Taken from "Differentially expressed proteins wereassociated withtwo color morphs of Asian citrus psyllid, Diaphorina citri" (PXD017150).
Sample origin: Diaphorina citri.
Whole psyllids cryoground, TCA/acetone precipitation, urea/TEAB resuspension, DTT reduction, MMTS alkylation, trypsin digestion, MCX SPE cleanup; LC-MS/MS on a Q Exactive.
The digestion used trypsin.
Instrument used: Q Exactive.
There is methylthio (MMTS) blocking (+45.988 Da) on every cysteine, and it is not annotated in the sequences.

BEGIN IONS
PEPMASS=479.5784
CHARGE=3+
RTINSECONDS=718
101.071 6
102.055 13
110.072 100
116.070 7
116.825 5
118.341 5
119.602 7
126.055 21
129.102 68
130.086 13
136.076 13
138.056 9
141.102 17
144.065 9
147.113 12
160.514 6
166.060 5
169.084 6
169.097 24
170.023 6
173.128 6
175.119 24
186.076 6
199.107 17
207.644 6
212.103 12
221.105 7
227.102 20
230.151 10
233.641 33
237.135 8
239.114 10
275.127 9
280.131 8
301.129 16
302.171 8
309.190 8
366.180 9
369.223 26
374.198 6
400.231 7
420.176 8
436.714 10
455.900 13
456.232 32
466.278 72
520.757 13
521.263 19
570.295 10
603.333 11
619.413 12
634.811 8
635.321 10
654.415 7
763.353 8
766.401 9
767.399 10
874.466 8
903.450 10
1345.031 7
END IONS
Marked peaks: 175.119 (y1), 369.223 (y3), 466.278 (y4), 233.641 (y4(2+)), 603.333 (y5), 302.171 (y5(2+)), 766.401 (y6), 903.450 (y7), 520.757 (y8(2+)), 570.295 (y9(2+)), 634.811 (y10(2+)), 455.900 (y11(3+)), 169.097 (b2), 280.131 (b3-18), 141.102 (a2), 199.107 (int(PE-28)), 227.102 (int(PE)), 237.135 (int(VH)), 275.127 (int(HH)), 301.129 (int(HY)), 763.353 (int(PEVHHY)), 102.055 (immonium E), 110.072 (immonium H), 136.076 (immonium Y)
Sequence: APEVHHYHPPPR (prob. 99%)
Mods: none; Formula: C66H93N21O16; Calculated monoisotopic mass: 1435.7109 Da; Error: +1.7 ppm; Matched intensity: 55%; Bonds covered: 10 of 11; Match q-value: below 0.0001; Protein's organism: Diaphorina citri; Precursor neutral mass: 1435.713 Da; Residues the ladder does not order: none